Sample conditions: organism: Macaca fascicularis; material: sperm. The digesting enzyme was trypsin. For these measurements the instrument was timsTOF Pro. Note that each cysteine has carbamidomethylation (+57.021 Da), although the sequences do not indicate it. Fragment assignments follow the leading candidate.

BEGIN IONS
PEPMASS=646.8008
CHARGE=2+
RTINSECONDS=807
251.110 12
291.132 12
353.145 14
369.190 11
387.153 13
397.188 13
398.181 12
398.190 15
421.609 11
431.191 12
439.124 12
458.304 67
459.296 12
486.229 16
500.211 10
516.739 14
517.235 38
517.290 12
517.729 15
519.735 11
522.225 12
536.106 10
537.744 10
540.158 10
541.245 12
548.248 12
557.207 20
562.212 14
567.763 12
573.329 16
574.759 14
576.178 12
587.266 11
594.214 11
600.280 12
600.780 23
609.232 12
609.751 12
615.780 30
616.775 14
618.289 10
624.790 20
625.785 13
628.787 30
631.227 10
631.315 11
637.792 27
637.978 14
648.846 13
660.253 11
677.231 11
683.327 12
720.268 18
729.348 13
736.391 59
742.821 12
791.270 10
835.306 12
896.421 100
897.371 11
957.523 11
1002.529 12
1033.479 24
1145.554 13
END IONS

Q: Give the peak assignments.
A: y4 (458.304); y5 +D (573.329); y6 +Y (736.391); y7 +C (896.421); y8 +H (1033.479); y9++ +T (567.763); y10++ +T (618.289); b5 (557.207); b6 +Y (720.268); parent-H2O++ (637.792); internal CYD (439.124); internal HCYD (576.178)

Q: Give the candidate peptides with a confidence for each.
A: GTTHCYDGLLR
Assignment confidence: high
Next best: none close